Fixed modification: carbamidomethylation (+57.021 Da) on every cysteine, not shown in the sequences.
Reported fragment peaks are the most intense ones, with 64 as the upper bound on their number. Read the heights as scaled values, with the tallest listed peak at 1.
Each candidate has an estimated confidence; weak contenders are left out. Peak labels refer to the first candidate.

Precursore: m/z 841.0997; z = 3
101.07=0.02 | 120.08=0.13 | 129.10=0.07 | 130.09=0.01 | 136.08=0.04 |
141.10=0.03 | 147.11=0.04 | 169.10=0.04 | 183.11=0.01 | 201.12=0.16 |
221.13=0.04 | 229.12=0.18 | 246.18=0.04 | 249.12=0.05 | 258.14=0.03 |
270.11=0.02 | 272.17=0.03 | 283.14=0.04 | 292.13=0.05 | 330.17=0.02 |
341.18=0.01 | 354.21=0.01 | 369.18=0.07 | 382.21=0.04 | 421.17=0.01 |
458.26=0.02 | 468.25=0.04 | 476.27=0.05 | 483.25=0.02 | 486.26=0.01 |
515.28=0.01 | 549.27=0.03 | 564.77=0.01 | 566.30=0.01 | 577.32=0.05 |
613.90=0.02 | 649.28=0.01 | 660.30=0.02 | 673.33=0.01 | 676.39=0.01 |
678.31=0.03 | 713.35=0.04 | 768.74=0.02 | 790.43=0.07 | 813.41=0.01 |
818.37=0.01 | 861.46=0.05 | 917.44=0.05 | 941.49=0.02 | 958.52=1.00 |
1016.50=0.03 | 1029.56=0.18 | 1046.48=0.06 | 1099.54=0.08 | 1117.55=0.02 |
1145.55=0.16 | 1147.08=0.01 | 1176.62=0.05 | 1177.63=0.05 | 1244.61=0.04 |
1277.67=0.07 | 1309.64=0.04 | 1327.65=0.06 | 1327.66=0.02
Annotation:
* 958.52 = y9
* 229.12 = b2
* 1029.56 = y10
* 201.12 = a2
* 1145.55 = b11
* 120.08 = imm F
* 790.43 = y7
* 1277.67 = y12
* 369.18 = b4-H2O
* 129.10 = y1-H2O
* 1046.48 = b10
* 1327.65 = b13-H2O
* 292.13 = internal M[Dioxidation]K
* 861.46 = y8
* 249.12 = internal TF
* 1176.62 = y11
* 577.32 = y5
* 476.27 = y4
* 147.11 = y1
* 221.13 = internal TF-CO
* 1244.61 = b12
* 169.10 = internal AP
* 283.14 = internal PAN
* 468.25 = b5-H2O
* 246.18 = y2
* 382.21 = internal PANV
* 141.10 = internal AP-CO
* 258.14 = internal TGV
* 941.49 = y9-NH3
* 1117.55 = a11
* 330.17 = b3
* 458.26 = y4-H2O
* 270.11 = internal PGD
* 483.25 = internal PANVT
* 676.39 = y6
* 564.77 = b11-NH3++
* 1147.08 = y22++
* 673.33 = b13++
* 130.09 = y1-NH3
* 421.17 = internal TGVM[Dioxidation]
* 649.28 = b6
* 515.28 = y10++
* 486.26 = b5
Candidates, best first: {"VETGVM[Dioxidation]KPGDVVTFAPANVTTEVK": "probable, 90%"}
Monoisotopic mass: 2520.2782 Da; Error: -0.4 ppm; Intensity explained: 84%

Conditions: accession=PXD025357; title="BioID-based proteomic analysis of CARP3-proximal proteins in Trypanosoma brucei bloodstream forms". Taxon: Trypanosoma brucei. Sample details: material: cells; time: bloodstream form. Enzymatic digestion was performed using trypsin. Run on Q Exactive. Peaks come from MaxQuant's processed lists, in which most multiply charged fragments are given as 1+.